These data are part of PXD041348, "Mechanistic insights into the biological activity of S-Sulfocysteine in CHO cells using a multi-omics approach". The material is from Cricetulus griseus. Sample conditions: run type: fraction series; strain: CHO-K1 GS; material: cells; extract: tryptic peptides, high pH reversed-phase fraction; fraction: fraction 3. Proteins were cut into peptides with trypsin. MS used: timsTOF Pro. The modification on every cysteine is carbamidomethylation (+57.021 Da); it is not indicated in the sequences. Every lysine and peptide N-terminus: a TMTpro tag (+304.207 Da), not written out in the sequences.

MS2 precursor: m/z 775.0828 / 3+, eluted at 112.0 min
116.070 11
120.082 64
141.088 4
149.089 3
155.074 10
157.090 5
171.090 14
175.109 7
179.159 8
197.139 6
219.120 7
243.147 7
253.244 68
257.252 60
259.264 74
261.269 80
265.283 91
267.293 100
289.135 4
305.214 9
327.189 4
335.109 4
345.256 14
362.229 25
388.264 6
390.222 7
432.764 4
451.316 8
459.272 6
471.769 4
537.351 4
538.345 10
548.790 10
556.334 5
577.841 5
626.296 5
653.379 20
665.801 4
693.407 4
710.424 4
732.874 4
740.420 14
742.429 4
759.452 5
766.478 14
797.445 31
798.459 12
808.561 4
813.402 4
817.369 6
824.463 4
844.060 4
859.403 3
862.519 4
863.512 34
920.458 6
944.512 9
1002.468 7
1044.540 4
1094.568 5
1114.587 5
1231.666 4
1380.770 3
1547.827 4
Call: GPPPSGFSTVNDPLDSK
Estimated probability: 0.99
Modified residues: only the fixed ones
Chemical formula: C91[13C]14H165N21[15N]4O33
Explained intensity: 26%
Cleavages seen: 11 of 16
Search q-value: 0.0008
Protein's organism: Cricetulus griseus
Observed mass: 2322.227 Da
Interpreted peaks: Imm-F = 120.082 | y5 = 863.512 | b6 = 797.445 | b1 = 362.229 | y3 = 653.379 | y4 = 766.478 | b5 = 740.420 | y2 = 538.345 | cleaved tag = 305.214 | b7 = 944.512 | y1 = 451.316 | b9-H2O = 1114.587 | b3 = 556.334 | b10 = 1231.666 | y3 2+ = 327.189